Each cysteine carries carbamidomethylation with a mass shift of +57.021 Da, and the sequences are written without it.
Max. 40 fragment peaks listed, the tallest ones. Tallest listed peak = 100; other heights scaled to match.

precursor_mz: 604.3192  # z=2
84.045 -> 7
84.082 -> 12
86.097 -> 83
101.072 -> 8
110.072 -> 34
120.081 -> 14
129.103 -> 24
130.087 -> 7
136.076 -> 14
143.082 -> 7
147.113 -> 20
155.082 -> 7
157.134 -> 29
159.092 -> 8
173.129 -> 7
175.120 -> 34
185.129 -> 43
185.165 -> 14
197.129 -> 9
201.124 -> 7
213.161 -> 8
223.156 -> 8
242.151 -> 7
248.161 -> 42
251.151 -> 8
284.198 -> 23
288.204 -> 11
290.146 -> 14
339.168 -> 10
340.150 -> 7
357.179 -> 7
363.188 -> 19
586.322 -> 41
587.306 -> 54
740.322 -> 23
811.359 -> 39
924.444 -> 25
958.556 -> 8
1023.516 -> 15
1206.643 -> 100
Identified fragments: imm. L/I 86.097, imm. F 120.081, a2 157.134, y1 175.120, b2 185.129, b3 284.198, y2 290.146, y6 740.322, y7 811.359, y8 924.444, y9 1023.516
Assignment: AIVIASFTDDR, 99%
PTMs: none
Calculated mass: 1206.6245 Da
Precursor mass error: -0.5 ppm
Share of listed intensity explained: 40%
Backbone bonds with an ion: 6 of 10
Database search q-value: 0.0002
Source protein: Cocaine esterase (cocE2, A0ABY3YVW6)
Location: 144-154
Protein's organism: Streptomyces rimosus
Observed mass: 1206.624 Da

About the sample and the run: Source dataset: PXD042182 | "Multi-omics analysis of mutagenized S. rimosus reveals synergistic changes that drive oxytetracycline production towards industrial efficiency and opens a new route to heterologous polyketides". Sample: Streptomyces rimosus subsp. rimosus. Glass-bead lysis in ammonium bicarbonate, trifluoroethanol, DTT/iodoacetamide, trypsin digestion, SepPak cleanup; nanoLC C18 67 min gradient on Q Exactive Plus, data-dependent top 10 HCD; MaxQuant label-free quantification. Recorded for this sample: material: cells. Protein cleavage by trypsin. Peaks come from MaxQuant's processed lists, in which most multiply charged fragments are given as 1+.